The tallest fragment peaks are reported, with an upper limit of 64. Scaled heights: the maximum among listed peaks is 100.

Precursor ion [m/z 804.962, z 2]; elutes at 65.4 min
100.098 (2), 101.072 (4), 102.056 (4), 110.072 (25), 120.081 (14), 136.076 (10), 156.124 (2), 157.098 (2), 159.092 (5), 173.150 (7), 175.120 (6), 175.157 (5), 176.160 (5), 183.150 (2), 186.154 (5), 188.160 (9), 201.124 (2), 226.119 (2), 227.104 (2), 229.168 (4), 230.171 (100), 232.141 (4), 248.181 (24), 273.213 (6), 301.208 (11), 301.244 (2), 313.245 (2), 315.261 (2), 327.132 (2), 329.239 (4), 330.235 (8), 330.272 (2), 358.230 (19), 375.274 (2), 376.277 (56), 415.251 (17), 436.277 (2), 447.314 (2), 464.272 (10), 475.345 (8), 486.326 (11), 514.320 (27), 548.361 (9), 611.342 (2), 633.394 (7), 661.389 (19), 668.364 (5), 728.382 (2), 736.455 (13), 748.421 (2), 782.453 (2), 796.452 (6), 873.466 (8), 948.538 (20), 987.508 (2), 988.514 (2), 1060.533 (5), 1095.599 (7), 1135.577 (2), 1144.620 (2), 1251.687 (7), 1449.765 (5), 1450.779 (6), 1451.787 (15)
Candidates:
1. (+229.16)-QGVFPDNFVK(+229.16)	secure
Formula: C70[13C]8H119N15[15N]2O19; Calculated mass: 1607.9077 Da; Share of listed intensity explained: 61%; Bonds covered: 8 of 9; Protein: Osteoclast-stimulating factor 1 (sh3kbp1, I3JH37); Position in protein: 421-430; Order taken from the database: P5-D6
Fragment ions: y1 at 376.277, y2 at 475.345, y4 at 736.455, y6 at 948.538, y7 at 1095.599, y9 at 1251.687, b1 at 358.230, b2 at 415.251, b3 at 514.320, b4 at 661.389, b6 at 873.466, b7 at 987.508, a1 at 330.235, a3 at 486.326, a4 at 633.394, parent-NH3 2+ at 796.452, int GV at 157.098, int PDN at 327.132, Q immonium at 101.072, F immonium at 120.081, whole tag at 230.171, b7 iso1 at 988.514

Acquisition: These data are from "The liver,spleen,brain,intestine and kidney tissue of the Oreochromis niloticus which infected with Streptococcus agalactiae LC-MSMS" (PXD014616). The biological material was derived from Oreochromis niloticus niloticus. Nile tilapia were infected with a virulent Streptococcus agalactiae strain (HN016) or its attenuated passage-derived strain (YM001), alongside uninfected controls, to study how the pathogen causes acute meningitis. Host tissues were analysed by TMT-labelled quantitative proteomics with high-pH peptide fractionation. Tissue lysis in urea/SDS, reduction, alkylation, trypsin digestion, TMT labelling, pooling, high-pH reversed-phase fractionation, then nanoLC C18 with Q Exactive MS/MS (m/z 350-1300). Sample details: fraction: 5. Enzymatic digestion was performed using trypsin. Acquired on Q Exactive with HCD.